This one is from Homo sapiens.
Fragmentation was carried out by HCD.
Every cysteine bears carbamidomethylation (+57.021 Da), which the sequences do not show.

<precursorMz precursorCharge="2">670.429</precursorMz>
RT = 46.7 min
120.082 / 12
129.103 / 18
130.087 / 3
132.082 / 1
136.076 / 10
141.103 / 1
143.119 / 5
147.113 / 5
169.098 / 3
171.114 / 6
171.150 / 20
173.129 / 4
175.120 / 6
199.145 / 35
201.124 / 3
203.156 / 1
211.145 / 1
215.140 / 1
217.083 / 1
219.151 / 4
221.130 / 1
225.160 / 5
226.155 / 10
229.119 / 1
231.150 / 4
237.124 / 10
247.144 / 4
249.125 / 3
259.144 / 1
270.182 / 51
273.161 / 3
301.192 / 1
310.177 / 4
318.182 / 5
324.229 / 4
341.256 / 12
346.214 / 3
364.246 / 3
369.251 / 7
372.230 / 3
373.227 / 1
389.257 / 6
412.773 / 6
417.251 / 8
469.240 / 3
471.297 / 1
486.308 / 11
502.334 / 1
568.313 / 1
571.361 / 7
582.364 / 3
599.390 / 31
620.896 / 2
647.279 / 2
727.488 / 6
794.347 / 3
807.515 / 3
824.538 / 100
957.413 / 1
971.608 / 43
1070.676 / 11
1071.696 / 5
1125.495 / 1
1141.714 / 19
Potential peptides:
1) VVAVFPKPLITR (99%)
Molecular formula: C65H110N16O14 | Calculated monoisotopic mass: 1338.8387 Da | Bonds covered: 10 of 11 | Protein: Neuropilin-1 (NRP1, O14786) | Position in protein: 391-402 | Precursor neutral mass: 1338.843 Da
Assignments:
175.120 → y1 +R
389.257 → y3 +IT
502.334 → y4 +L
599.390 → y5 +P
727.488 → y6 +K
364.246 → y6++
824.538 → y7 +P
412.773 → y7++
971.608 → y8 +F
486.308 → y8++
1070.676 → y9 +V
1141.714 → y10 +A
571.361 → y10++
620.896 → y11++ +V
199.145 → b2 +VV
270.182 → b3 +A
369.251 → b4 +V
259.144 → y2-NH3
582.364 → y5-NH3
807.515 → y7-NH3
171.150 → a2
341.256 → a4
143.119 → int. VA-CO
171.114 → int. VA
211.145 → int. PL
215.140 → int. IT
219.151 → int. VF-CO
226.155 → int. PK
247.144 → int. VF
318.182 → int. AVF
324.229 → int. PLI
373.227 → int. FPK
417.251 → int. VAVF
120.082 → Imm-F